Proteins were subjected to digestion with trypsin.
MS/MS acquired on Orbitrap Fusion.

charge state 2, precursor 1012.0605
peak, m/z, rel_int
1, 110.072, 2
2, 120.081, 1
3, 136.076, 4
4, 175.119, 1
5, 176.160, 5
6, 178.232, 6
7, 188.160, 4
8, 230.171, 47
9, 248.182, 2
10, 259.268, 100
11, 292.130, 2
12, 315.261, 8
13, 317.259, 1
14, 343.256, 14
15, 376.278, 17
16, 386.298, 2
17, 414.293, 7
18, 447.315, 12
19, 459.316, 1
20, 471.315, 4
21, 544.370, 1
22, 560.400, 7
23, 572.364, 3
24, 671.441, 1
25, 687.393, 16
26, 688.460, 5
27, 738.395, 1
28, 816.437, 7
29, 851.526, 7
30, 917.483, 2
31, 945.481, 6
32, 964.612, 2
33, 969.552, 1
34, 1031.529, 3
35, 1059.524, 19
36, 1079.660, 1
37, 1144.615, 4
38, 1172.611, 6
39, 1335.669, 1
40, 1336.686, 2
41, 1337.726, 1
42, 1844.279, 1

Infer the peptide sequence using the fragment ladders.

Precursor record: m/z 1012.0605 | charge 2+ | neutral mass 2022.106 Da.

Starting from water plus a proton (19.018), the y series reads from the C-terminus:
y1 376.278: +357.260 = K(+229.16)
y2 447.315: +71.037 = A
y3 560.400: +113.085 = L/I
y4 688.460: +128.060 = Q
y5 851.526: +163.066 = Y
y6 964.612: +113.086 = L/I
MH+ minus the last y ion: 1058.50 = residues left unassigned

b ions: N-terminus first, starting mass one proton (1.007):
b1 343.256: +342.249 = L/I with the terminal +229.16
b2 414.293: +71.037 = A
b3 471.315: +57.022 = G
b4 572.364: +101.049 = T
b5 687.393: +115.029 = D
b6 816.437: +129.044 = E
b7 945.481: +129.044 = E
b8 1059.524: +114.043 = N
b9 1172.611: +113.087 = L/I
b10 1335.669: +163.058 = Y

This spectrum was matched to [+229.1629]-LAGTDEENIYQLAK[+229.1629], which has a computed mass of 2022.104 Da. Note that the steps do not separate L from I.

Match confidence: 0.99
Interpreted peaks: 136.076: imm Y, 230.171: tag ion, 292.130: int YQ, 315.261: a1+, 343.256: b1+, 376.278: y1+, 386.298: a2+, 414.293: b2+, 447.315: y2+, 471.315: b3+, 544.370: a4+, 560.400: y3+, 572.364: b4+, 671.441: y4-NH3+, 687.393: b5+, 688.460: y4+, 816.437: b6+, 851.526: y5+, 917.483: a7+, 945.481: b7+, 964.612: y6+, 1031.529: a8+, 1059.524: b8+, 1144.615: a9+, 1172.611: b9+, 1335.669: b10+